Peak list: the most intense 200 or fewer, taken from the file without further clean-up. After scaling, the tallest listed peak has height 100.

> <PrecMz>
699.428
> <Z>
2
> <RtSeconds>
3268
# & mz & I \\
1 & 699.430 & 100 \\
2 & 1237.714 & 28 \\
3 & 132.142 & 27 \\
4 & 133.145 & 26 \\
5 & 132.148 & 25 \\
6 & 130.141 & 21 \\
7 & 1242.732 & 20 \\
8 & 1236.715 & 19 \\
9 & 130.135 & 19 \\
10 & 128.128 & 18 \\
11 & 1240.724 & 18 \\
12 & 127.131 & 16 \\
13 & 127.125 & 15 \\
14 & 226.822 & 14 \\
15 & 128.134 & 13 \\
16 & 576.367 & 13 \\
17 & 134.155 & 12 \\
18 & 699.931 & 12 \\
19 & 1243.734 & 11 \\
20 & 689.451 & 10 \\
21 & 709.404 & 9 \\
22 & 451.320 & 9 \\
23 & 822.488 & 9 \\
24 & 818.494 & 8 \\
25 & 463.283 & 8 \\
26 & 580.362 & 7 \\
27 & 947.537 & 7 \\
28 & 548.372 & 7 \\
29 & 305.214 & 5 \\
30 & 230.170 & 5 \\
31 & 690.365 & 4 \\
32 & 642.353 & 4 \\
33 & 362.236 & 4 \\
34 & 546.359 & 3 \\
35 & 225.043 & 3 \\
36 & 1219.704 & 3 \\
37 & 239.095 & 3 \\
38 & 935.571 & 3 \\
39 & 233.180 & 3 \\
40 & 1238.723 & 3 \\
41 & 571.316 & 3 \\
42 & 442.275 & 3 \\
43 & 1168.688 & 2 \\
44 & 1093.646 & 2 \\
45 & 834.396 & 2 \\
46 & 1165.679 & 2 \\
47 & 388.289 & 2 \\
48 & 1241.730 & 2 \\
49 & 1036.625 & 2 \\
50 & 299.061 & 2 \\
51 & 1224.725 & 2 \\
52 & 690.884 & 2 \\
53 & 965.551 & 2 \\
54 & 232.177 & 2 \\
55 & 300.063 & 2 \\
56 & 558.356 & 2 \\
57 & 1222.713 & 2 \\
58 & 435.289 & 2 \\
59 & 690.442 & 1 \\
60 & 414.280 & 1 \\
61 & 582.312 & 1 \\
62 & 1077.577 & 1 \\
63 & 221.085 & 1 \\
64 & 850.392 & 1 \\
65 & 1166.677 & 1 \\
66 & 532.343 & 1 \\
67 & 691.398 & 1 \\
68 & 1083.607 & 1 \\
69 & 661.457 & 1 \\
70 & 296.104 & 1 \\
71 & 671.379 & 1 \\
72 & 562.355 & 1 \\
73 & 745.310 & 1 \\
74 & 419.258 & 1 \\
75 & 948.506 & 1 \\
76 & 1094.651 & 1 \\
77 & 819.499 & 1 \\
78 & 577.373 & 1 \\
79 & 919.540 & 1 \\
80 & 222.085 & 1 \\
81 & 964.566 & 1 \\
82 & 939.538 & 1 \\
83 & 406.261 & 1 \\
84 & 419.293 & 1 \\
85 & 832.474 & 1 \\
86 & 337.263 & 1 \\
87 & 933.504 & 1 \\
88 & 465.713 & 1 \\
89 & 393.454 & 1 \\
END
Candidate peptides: {"[TMTpro]-GTIIEEK[TMTpro]": 0.99}
Explained intensity: 68%
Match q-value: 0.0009
Stretches of unproven order: none
Assignments: 699.43 [prec++] | 132.14 [reporter] | 133.15 [reporter] | 132.15 [reporter] | 130.14 [reporter] | 130.14 [reporter] | 128.13 [reporter] | 127.13 [reporter] | 127.13 [reporter] | 128.13 [reporter] | 576.37 [b_3] | 134.16 [reporter] | 699.93 [prec++ 13C] | 689.45 [b_4] | 709.40 [y_3] | 451.32 [y_1] | 822.49 [y_4] | 818.49 [b_5] | 463.28 [b_2] | 580.36 [y_2] | 947.54 [b_6] | 548.37 [a_3] | 305.21 [cleaved tag] | 362.24 [b_1] | 935.57 [y_5] | 1036.63 [y_6] | 558.36 [b_3-H2O] | 435.29 [a_2] | 691.40 [y_3-H2O] | 661.46 [a_4] | 562.36 [y_2-H2O] | 819.50 [b_5 13C] | 577.37 [b_3 13C] | 919.54 [a_6]

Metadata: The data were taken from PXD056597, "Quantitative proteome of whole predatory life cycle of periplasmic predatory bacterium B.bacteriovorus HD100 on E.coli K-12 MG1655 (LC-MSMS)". This sample is of Bdellovibrio bacteriovorus HD100 origin. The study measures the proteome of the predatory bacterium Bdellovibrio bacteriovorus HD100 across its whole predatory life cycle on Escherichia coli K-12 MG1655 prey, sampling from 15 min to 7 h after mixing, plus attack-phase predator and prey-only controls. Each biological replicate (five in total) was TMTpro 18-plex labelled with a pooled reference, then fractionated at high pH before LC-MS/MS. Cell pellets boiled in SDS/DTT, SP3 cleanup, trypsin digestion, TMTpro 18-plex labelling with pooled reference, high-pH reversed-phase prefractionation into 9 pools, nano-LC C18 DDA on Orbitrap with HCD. The sample: strain: HD100 and K-12 MG1655; material: cell pellet; genotype: wild type; medium: Ca/HEPES buffer. Enzymatic digestion was performed using trypsin. Data were collected on Orbitrap Fusion Lumos.